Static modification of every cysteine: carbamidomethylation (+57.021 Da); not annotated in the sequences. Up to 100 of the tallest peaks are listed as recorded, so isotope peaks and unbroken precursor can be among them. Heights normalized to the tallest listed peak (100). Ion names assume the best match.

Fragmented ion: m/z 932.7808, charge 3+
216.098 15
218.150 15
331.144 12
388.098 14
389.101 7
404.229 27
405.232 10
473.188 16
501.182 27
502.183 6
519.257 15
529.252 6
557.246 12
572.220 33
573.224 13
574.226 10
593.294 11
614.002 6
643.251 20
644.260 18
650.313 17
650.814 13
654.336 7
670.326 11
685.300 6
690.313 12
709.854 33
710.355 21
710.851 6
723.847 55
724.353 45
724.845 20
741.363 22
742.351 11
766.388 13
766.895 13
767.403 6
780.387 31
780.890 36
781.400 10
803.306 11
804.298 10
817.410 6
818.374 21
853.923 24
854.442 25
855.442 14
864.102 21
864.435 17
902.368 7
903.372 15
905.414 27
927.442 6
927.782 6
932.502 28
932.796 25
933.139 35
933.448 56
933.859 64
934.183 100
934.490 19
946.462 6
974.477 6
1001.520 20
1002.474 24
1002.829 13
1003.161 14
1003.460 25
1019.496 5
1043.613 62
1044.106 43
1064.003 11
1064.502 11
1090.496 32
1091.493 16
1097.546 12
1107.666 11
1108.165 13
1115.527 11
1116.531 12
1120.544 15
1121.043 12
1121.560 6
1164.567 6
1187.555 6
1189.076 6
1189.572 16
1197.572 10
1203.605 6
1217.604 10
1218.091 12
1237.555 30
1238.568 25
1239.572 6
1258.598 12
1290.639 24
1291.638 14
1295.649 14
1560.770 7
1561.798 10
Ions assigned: 216.098 b3, 218.150 y2, 404.229 y3, 405.232 y3+i, 519.257 y4, 529.252 a6, 557.246 b6, 593.294 b11²⁺, 650.313 b12²⁺, 650.814 b12²⁺+i, 670.326 b7, 690.313 y6, 723.847 b13²⁺, 724.353 b13²⁺+i, 780.387 b14²⁺, 780.890 b14²⁺+i, 817.410 b8, 818.374 y8, 853.923 b15²⁺, 905.414 y9, 946.462 b17²⁺, 1064.003 y19²⁺, 1064.502 y19²⁺+i, 1090.496 y11, 1091.493 y11+i, 1120.544 y20²⁺, 1121.043 y20²⁺+i, 1189.076 y21²⁺, 1189.572 y21²⁺+i, 1217.604 y22²⁺, 1237.555 y12, 1238.568 y12+i, 1239.572 y12+2i
Likeliest peptide: SGAFGHLFRPDNFIFGQSGAGNN(deam)WAK, probability 98%
Precursor error: +0.0 ppm
Explained intensity: 33%
Protein: Tubulin beta-3 chain (TUBB3, Q13509)
Protein positions: 78-103
Neutral mass: 2795.321 Da

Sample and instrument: Sample from Homo sapiens. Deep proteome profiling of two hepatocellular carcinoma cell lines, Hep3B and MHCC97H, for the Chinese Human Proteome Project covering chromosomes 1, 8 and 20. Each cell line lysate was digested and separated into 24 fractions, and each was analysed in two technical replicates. The sample: run type: fraction series; strain: MHCC97H; material: cells; health: hepatocellular carcinoma; method: Q Exactive, data-dependent LC-MS/MS; fraction: fraction 20. Fragmentation method: HCD.